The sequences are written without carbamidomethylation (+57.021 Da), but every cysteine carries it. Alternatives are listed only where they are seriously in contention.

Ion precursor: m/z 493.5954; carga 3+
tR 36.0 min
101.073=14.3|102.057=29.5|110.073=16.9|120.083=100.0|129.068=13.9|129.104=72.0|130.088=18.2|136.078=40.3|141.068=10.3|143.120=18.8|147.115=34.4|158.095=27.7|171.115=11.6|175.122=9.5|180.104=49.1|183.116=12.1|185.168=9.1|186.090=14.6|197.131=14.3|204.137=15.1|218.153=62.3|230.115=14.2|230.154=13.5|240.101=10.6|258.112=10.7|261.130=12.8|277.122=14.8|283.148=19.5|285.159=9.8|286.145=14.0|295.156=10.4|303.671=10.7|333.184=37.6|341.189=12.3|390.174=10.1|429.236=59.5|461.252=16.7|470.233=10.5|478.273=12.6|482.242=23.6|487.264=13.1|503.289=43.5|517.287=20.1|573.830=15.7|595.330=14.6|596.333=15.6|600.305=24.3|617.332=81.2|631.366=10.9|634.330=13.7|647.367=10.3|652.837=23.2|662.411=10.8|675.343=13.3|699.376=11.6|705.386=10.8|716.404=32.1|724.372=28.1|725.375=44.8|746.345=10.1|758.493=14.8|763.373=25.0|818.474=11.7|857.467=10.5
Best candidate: TKEQFEVNGIDAK
Match probability: 99%
PTMs: none
Formula: C64H103N17O23
Mass error: +15.6 ppm
Share of listed intensity explained: 55%
Bond coverage: 9 of 12
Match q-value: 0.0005
Source protein: Class I SAM-dependent rRNA methyltransferase (CKN69_12865, A0A2R8A2A3)
Position in protein: 255-267
Residues the ladder does not order: T1-K2, Q4-F5, G9-I10
Assigned peaks: 101.073: Q immonium, 102.057: E immonium, 120.083: F immonium, 129.104: y1-H2O, 130.088: y1-NH3, 147.115: y1, 180.104: b3++, 218.153: y2, 230.154: b2, 285.159: int NGI, 286.145: int GID, 333.184: y3, 341.189: b3-H2O, 429.236: y4-NH3, 470.233: b4-NH3, 503.289: y5, 600.305: y6-NH3, 617.332: y6, 634.330: b5, 699.376: y7-NH3, 716.404: y7, 746.345: b6-NH3, 763.373: b6
Probably co-isolated: LM(+15.99)EIGSYR, 2+, precursor 492.75. Ions: 175.122: y1, 261.130: b2, 390.174: b3, 482.242: y4, 595.330: y5, 724.372: y6

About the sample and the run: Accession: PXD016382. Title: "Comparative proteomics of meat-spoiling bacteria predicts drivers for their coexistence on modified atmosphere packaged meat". The sample: material: bacterial cells; medium: meat simulation medium; time: exponential growth phase. Proteins were subjected to digestion with trypsin. Fragmentation by HCD; spectra measured on Q Exactive HF-X.